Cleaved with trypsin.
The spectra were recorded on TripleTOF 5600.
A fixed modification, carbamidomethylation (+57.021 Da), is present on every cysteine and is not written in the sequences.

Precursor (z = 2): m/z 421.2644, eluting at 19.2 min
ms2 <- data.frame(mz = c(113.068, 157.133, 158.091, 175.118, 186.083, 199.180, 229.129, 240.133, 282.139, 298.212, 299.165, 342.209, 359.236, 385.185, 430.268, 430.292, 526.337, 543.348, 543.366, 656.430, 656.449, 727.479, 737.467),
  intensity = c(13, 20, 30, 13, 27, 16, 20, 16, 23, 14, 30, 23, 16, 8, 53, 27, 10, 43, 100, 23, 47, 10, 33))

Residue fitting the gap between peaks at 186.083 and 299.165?
The distance between the peaks is 113.082, which fits the residue mass of leucine or isoleucine (L/I), 113.084.

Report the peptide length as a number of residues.
Its length is 8 residues.

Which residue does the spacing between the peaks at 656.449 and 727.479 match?
The observed gap, 71.030, agrees with the residue mass of alanine (A), 71.037.

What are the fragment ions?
{"158.091": "a2", "175.118": "y1", "186.083": "b2", "229.129": "y2-17", "282.139": "b3-17", "298.212": "internal LAI", "299.165": "b3", "342.209": "y3-17", "359.236": "y3", "526.337": "y5-17", "543.366": "y5", "656.449": "y6", "727.479": "y7"}

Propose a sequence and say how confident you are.
1. NALAILAR (secure, 99%)

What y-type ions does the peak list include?
y1, y3, y5, y6 and y7.

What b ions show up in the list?
b2 and b3.